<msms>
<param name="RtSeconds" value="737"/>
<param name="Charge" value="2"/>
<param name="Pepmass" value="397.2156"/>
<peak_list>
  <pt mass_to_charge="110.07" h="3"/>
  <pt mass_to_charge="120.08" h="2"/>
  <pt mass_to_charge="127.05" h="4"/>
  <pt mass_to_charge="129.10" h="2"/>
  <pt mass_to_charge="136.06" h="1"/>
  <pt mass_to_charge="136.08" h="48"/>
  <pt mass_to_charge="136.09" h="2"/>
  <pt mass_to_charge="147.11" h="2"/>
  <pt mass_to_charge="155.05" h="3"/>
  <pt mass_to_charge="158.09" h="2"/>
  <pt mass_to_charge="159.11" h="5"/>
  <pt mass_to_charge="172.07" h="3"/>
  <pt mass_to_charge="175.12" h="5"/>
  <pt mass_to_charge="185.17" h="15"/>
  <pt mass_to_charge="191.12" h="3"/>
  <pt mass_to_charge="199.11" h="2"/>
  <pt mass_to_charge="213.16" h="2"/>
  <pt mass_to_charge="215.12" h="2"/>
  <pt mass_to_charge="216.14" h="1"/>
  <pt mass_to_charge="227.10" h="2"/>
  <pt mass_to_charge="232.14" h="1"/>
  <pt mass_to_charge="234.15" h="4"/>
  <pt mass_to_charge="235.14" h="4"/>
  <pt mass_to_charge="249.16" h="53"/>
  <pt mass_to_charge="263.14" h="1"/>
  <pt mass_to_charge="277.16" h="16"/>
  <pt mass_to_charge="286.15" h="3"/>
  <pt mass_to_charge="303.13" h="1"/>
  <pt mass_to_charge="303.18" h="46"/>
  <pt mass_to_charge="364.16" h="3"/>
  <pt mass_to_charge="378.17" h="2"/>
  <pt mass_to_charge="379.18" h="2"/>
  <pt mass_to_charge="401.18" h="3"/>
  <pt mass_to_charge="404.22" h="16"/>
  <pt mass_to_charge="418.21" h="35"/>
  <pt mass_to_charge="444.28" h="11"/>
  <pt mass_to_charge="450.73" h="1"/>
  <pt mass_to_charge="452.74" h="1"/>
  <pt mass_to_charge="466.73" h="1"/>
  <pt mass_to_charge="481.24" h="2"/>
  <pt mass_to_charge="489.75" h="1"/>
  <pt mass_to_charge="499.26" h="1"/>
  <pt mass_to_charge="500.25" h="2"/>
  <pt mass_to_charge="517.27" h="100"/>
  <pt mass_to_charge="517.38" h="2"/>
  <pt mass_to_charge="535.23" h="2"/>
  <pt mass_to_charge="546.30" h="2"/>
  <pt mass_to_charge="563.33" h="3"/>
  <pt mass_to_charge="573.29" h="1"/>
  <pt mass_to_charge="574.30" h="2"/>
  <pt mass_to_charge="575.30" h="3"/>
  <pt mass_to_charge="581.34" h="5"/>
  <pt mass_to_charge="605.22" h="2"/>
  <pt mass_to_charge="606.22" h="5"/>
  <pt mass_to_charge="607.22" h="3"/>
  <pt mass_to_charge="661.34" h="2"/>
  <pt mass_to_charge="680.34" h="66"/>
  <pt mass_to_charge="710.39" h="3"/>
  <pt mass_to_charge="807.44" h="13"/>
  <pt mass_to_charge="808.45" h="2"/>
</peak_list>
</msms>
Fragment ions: {"y5": 517.27, "y6": 680.34, "a2": 249.16, "immonium Y": 136.08, "y3": 303.18, "y4": 418.21, "b2": 277.16, "y1": 175.12, "internal YV-CO": 235.14, "y4-NH3": 401.18, "y3-NH3": 286.15, "y1-NH3": 158.09, "y5-NH3": 500.25, "y2-NH3": 215.12, "internal YVD": 378.17, "internal YV": 263.14, "y2": 232.14, "y5-H2O": 499.26}
Match: IYVDAGR - 99%
Elemental formula: C35H56N10O11 | Calculated monoisotopic mass: 792.4130 Da | Error: +4.6 ppm | Protein match: DUF4412 domain-containing protein (Dvul_2378, A0A0H3AAN7) | Location: 52-58 | Measured neutral mass: 792.417 Da
Probably mixed in: VIGNPEHPLSK (3+), giving y1 147.11, b2 213.16, y2 234.15, y4 444.28, y5 581.34, y6 710.39, y7 807.44

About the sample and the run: The study covers Nitratidesulfovibrio vulgaris str. Hildenborough and Methanococcus maripaludis S2. Sample details: material: whole cells; medium: CCMA medium, anaerobic, 37 °C; time: stationary phase. Proteins were proteolysed with trypsin. Note that the data were acquired on Orbitrap Exploris 480 with HCD fragmentation.